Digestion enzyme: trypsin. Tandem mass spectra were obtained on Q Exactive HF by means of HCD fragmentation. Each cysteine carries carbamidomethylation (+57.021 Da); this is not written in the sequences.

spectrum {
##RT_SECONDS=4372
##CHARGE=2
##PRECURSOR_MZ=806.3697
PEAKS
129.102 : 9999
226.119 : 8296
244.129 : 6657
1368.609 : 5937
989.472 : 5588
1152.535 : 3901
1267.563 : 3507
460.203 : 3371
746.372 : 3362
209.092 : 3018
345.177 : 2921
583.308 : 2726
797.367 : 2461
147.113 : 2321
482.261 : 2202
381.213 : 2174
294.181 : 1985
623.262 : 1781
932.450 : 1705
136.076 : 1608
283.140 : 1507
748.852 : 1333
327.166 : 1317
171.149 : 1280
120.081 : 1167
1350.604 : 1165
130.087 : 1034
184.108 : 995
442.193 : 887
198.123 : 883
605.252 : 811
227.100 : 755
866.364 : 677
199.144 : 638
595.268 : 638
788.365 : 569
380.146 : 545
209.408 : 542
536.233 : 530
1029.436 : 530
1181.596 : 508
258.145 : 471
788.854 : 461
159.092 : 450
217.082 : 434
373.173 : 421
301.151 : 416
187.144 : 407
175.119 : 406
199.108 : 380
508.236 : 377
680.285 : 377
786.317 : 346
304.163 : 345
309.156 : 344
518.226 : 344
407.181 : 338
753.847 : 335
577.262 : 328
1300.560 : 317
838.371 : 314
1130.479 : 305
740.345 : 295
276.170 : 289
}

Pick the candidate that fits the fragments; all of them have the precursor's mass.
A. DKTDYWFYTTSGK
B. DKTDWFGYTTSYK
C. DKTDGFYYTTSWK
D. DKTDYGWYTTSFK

D
Matched b and y ion counts: 10 for A, 8 for B, 8 for C and 20 for D.

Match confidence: near certain, 99%
Matched peaks:
m/z 120.081: imm. F
m/z 129.102: y1-18
m/z 130.087: y1-17
m/z 136.076: imm. Y
m/z 147.113: y1
m/z 159.092: imm. W
m/z 217.082: internal TD
m/z 226.119: b2-18
m/z 227.100: b2-17
m/z 244.129: b2
m/z 276.170: y2-18
m/z 294.181: y2
m/z 327.166: b3-18
m/z 345.177: b3
m/z 380.146: internal TDY
m/z 381.213: y3
m/z 442.193: b4-18
m/z 460.203: b4
m/z 482.261: y4
m/z 583.308: y5
m/z 595.268: a5
m/z 605.252: b5-18
m/z 623.262: b5
m/z 680.285: b6
m/z 740.345: y12-17(2+)
m/z 746.372: y6
m/z 748.852: y12(2+)
m/z 797.367: precursor-18(2+)
m/z 838.371: a7
m/z 866.364: b7
m/z 932.450: y7
m/z 989.472: y8
m/z 1029.436: b8
m/z 1130.479: b9
m/z 1152.535: y9
m/z 1267.563: y10
m/z 1350.604: y11-18
m/z 1368.609: y11